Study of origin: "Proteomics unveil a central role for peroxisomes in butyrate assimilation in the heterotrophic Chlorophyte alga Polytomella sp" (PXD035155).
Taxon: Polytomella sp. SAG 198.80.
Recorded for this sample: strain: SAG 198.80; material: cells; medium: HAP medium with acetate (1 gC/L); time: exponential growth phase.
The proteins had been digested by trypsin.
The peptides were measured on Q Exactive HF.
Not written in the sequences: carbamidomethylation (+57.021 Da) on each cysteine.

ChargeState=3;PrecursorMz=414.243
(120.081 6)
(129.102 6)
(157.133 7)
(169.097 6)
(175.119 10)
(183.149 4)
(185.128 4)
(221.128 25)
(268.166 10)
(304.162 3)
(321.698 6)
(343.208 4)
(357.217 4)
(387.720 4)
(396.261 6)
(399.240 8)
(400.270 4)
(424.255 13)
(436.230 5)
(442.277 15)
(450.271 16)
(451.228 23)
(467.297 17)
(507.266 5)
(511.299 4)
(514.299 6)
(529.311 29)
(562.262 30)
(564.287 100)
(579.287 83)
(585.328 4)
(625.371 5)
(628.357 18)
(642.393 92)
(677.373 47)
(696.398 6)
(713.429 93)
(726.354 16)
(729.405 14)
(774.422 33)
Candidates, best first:
1. AKPAVPLGANFR, probability 0.99
Monoisotopic mass: 1239.7088 Da; Explained intensity: 33%; Cleavages seen: 6 of 11; Source protein: glucose-1-phosphate adenylyltransferase (PPAR00522_LOCUS19356, A0A7S0VIV1); Protein positions: 100-111; Precursor neutral mass: 1239.707 Da
What each peak is:
- F immonium, 120.081
- y1, 175.119
- int PAV, 268.166
- y7^2, 387.720
- int KPAV, 396.261
- y3, 436.230
- b5-NH3, 450.271
- b5, 467.297
- y4, 507.266
- y5, 564.287
- y6, 677.373
- y7, 774.422